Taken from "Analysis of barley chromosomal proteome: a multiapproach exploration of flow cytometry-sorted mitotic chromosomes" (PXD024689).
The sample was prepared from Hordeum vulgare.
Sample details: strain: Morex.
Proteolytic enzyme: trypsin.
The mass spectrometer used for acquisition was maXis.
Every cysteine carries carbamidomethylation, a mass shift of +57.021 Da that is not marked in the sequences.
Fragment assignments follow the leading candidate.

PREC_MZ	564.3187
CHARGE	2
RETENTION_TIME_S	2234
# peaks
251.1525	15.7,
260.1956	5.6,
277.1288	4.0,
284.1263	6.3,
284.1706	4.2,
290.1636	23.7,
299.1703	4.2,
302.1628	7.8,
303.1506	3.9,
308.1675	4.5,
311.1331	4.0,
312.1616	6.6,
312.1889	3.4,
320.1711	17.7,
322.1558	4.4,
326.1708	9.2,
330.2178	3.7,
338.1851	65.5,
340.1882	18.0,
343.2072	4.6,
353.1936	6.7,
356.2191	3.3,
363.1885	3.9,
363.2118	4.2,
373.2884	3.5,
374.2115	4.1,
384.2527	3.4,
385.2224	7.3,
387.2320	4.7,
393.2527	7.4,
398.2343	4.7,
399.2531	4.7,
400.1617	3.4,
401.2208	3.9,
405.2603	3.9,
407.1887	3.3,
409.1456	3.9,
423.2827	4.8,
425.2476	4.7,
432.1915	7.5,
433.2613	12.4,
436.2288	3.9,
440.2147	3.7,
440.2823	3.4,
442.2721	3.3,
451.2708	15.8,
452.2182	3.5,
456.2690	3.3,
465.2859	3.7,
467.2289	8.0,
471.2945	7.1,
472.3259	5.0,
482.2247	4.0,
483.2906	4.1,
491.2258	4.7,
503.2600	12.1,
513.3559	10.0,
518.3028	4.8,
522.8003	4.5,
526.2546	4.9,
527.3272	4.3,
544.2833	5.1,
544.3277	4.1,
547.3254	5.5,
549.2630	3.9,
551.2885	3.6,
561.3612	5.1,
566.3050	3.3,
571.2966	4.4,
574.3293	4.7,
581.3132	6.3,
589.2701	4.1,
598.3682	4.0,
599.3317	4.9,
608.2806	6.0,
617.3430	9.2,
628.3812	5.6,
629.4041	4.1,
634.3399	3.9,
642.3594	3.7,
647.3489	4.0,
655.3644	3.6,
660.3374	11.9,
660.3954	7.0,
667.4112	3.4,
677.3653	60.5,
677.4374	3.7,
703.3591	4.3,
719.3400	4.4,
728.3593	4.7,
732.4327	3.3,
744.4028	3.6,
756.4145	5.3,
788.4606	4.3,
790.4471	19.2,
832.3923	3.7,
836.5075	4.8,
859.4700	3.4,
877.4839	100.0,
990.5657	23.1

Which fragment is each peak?
y3 +EYR 467.2289
y5 +PL 677.3653
y7 +SL 877.4839
y8 +L 990.5657
b2 +HL 251.1525
b3 +S 338.1851
b4 +L 451.2708
b7 +PLE 790.4471
y5-17 660.3374
y7-18 859.4700
b3-18 320.1711
b4-18 433.2613
PLE internal 340.1882

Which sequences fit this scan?
HLSLPLEYR (99%)